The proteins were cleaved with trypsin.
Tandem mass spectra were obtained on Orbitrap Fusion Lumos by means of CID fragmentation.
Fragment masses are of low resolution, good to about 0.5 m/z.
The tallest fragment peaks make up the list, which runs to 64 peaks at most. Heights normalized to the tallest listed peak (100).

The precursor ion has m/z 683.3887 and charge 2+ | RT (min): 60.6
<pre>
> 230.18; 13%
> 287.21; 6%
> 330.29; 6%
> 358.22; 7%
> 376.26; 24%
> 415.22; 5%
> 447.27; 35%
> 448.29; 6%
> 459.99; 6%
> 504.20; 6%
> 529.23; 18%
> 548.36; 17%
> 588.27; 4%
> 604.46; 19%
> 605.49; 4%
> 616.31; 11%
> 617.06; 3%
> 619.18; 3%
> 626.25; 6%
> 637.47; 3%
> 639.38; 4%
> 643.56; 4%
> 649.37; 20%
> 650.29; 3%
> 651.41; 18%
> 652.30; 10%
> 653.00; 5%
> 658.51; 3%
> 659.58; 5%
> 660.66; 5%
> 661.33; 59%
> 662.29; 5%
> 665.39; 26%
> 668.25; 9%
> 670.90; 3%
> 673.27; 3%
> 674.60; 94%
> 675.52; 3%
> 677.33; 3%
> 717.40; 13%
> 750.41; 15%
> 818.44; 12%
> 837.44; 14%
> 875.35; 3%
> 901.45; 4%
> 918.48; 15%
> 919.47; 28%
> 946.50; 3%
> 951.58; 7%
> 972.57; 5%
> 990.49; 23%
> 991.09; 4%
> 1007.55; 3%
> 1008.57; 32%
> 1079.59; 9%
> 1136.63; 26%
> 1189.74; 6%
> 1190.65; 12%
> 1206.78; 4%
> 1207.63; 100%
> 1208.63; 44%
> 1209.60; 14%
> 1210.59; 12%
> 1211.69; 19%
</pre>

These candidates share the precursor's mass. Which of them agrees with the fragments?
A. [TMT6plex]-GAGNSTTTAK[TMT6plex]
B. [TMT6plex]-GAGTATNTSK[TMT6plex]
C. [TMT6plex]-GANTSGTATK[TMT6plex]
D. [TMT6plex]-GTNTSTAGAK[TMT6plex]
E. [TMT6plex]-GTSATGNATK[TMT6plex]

Select A ([TMT6plex]-GAGNSTTTAK[TMT6plex]). For the b and y ions, the match counts are 18 for A, 8 for B, 12 for C, 7 for D and 7 for E.

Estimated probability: 99%
Labelled peaks:
376.26	y1
447.27	y2
548.36	y3
649.37	y4
750.41	y5
837.44	y6
951.58	y7
1008.57	y8
1079.59	y9
287.21	b1
415.22	b3
529.23	b4
616.31	b5
717.40	b6
818.44	b7
919.47	b8
990.49	b9
901.45	b8-18
972.57	b9-18
330.29	a2
588.27	a5
674.60	parent-18^2
448.29	y2 iso1
650.29	y4 iso1